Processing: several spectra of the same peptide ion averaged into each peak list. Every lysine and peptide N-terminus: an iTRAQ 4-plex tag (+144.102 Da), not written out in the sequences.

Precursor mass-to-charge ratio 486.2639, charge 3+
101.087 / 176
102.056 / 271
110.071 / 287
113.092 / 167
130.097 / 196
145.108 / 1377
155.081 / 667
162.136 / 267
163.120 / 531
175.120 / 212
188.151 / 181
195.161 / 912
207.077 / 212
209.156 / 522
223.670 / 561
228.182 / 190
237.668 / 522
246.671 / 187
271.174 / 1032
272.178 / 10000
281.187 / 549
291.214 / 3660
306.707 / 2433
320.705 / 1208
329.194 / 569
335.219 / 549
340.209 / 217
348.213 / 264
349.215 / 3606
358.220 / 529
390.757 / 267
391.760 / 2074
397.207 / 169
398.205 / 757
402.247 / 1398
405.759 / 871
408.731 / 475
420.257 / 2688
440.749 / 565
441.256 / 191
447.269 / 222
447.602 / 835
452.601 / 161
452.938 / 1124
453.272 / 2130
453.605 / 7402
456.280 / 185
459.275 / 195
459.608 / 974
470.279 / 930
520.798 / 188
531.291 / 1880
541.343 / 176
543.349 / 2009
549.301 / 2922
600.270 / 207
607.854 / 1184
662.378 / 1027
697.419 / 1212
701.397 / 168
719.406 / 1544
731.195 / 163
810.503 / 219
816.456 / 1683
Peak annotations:
291.214	y1
420.257	y2
549.301	y3
662.378	y4
719.406	y5
816.456	y6
408.731	y6 2+
209.156	b1 2+
237.668	b2 2+
398.205	b5 2+
402.247	y2-H2O
531.291	y3-H2O
701.397	y5-H2O
543.349	b3-H3PO4
272.178	b3-H3PO4 2+
320.705	b4-H3PO4 2+
697.419	b5-H3PO4
349.215	b5-H3PO4 2+
810.503	b6-H3PO4
405.759	b6-H3PO4 2+
470.279	b7-H3PO4 2+
453.605	precursor-H3PO4 3+
155.081	int(PG)
397.207	int(PGLE)
102.056	Imm-E
145.108	tag ion
Best hit: KGS(ph)PGLEEK
Confidence in the match: 99%
Elemental formula: C52[13C]9H106N14[15N]3O21P
Share of listed intensity explained: 70%
Cleavages seen: 8 of 8
Protein: Docking protein 2 (Dok2, O70469)
Taxon: Mus musculus
Stretches of unproven order: none

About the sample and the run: The sample is from Mus musculus. Peptides were fragmented with HCD.